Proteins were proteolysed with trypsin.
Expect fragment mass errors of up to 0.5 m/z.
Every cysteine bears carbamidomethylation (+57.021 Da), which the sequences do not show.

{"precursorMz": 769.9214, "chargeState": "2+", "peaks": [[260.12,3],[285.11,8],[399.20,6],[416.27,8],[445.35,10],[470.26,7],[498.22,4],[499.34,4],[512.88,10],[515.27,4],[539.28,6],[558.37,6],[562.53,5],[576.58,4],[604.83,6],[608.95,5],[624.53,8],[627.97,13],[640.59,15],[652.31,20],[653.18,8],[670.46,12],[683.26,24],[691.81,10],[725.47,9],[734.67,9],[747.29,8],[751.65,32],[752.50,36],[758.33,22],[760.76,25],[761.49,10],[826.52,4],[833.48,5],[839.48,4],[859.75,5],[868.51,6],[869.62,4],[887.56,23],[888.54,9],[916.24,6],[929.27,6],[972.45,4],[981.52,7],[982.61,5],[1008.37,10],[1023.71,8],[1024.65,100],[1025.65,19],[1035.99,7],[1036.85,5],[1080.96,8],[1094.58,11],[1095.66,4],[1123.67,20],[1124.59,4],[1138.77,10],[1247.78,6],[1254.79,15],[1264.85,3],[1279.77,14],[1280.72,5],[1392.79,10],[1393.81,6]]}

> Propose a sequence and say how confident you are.
GVQMVHESLINALK
How sure: almost certain
Other possibilities: none in contention

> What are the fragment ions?
y2 +LK 260.12; y4 +NA 445.35; y5 +I 558.37; y8 +ESL 887.56; y9 +H 1024.65; y9^2 512.88; y10 +V 1123.67; y10^2 562.53; y11 +M 1254.79; y11^2 627.97; y12^2 +Q 691.81; b3 +GVQ 285.11; b4 +M 416.27; b5 +V 515.27; b6 +H 652.31; b8 +ES 868.51; b9 +L 981.52; b10 +I 1094.58; b12 +NA 1279.77; b12^2 640.59; b13 +L 1392.79; b4-NH3 399.20; b5-NH3 498.22; p-H2O^2 760.76; b6 M+1 653.18; y8 M+1 888.54; b9 M+1 982.61; y9 M+1 1025.65; b10 M+1 1095.66; y10 M+1 1124.59; b12 M+1 1280.72; b13 M+1 1393.81

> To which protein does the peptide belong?
Protein GrpE (grpE, A6QHC4), residues 136 to 149.